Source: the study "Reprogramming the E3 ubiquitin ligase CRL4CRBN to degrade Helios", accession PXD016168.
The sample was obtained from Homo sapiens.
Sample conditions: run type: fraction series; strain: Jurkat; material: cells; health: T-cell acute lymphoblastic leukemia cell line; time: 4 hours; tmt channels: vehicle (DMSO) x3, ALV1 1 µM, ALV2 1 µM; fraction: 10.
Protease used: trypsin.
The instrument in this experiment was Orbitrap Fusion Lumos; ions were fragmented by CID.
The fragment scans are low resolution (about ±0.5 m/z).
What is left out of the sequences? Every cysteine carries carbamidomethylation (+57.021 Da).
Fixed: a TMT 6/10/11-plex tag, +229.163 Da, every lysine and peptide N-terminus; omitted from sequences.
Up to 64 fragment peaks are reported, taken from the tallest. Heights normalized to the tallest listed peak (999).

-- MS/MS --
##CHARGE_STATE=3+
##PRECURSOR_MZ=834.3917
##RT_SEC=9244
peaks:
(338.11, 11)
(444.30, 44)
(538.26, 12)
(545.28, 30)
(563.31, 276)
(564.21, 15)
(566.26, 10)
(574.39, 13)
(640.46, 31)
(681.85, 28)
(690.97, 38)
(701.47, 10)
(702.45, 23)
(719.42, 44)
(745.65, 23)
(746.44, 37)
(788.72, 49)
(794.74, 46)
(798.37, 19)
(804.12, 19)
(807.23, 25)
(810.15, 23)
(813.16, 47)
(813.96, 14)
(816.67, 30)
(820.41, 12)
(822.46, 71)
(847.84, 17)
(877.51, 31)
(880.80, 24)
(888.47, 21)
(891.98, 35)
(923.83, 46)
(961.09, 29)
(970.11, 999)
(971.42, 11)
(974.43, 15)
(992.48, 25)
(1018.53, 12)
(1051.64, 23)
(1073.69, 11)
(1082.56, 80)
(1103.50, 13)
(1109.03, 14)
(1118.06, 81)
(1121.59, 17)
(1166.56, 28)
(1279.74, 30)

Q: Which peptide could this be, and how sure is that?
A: GWTQWYDLTEDGTRPQAM[+15.9949]T
Match probability: 0.99

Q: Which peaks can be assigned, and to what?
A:
y5-H2O 545.28
y5 563.31
y5 M+1 564.21
b3 574.39
b9-H2O^2 681.85
b9^2 690.97
b4 702.45
y6 719.42
b10-H2O^2 746.44
b11^2 813.16
y8 877.51
b5 888.47
b14-H2O^2 961.09
b14^2 970.11
y9 992.48
b6 1051.64
b16^2 1082.56
b17^2 1118.06
y10 1121.59
b7 1166.56
b8 1279.74